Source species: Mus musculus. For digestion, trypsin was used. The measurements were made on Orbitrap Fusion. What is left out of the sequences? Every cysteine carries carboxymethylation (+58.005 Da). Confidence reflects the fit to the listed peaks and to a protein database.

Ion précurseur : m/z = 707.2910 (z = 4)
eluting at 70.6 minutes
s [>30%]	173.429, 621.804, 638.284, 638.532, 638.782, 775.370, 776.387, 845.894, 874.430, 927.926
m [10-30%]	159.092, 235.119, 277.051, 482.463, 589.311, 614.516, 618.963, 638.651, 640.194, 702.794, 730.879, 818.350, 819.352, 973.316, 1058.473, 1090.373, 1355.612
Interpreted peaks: 159.092 -> immonium W; 277.051 -> b2; 589.311 -> y4; 638.284 -> y21 4+; 638.532 -> y21 4+ iso1; 638.782 -> y21 4+ iso2; 640.194 -> b5; 702.794 -> parent-H2O 4+; 730.879 -> y12 2+; 775.370 -> y6; 818.350 -> y20 3+; 845.894 -> y14 2+; 874.430 -> y7; 973.316 -> b8; 1058.473 -> y17 2+
Match: CDPHEATCYDDGKTYHVGEQWQK
Probability correct: 90%
Chemical formula: C120H168N32O44S2
Calculated mass: 2825.1334 Da
Mass error: +0.5 ppm
Explained intensity: 64%
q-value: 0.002
Organism: Mus musculus
Residues the ladder does not order: C1-D2, H4-E5, T7-C8, G12-H16, G18-E19, Q20-K23